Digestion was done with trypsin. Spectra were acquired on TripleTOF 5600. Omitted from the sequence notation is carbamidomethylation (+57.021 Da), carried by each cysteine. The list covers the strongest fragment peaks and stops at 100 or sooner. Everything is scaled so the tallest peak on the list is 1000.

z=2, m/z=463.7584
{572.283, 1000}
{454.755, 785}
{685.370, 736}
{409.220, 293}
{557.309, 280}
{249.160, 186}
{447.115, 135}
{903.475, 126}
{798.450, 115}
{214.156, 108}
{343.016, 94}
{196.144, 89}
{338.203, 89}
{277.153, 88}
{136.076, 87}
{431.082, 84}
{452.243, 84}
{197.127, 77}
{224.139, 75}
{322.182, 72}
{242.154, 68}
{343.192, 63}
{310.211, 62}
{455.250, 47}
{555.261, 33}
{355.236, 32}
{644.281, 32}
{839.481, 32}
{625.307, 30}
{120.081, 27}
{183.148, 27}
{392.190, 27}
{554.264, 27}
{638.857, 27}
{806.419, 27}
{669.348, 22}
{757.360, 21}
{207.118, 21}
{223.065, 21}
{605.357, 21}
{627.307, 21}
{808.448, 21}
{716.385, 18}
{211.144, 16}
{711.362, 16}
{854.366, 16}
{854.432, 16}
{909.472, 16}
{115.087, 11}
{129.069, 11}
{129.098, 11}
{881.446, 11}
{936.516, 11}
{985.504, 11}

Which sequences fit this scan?
#1 QLIYSFR, 98%

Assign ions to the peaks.
120.081: imm F | 136.076: imm Y | 214.156: a2 | 224.139: b2-H2O | 242.154: b2 | 249.160: internal IY-CO | 277.153: internal IY | 322.182: y2 | 338.203: b3-NH3 | 343.192: y5^2+ | 355.236: b3 | 392.190: y3-NH3 | 409.220: y3 | 454.755: parent-H2O^2+ | 455.250: parent-NH3^2+ | 554.264: y4-H2O | 555.261: y4-NH3 | 572.283: y4 | 685.370: y5 | 798.450: y6

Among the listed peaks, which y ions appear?
y2, y3, y4, y5 and y6.

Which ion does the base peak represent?
At m/z 572.283 the ion is y4, which denotes the last 4 residues (YSFR), charge 1+.

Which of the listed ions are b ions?
b2 and b3.

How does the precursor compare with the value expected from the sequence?
Theory gives m/z 463.7584; the error is then +0.1 ppm.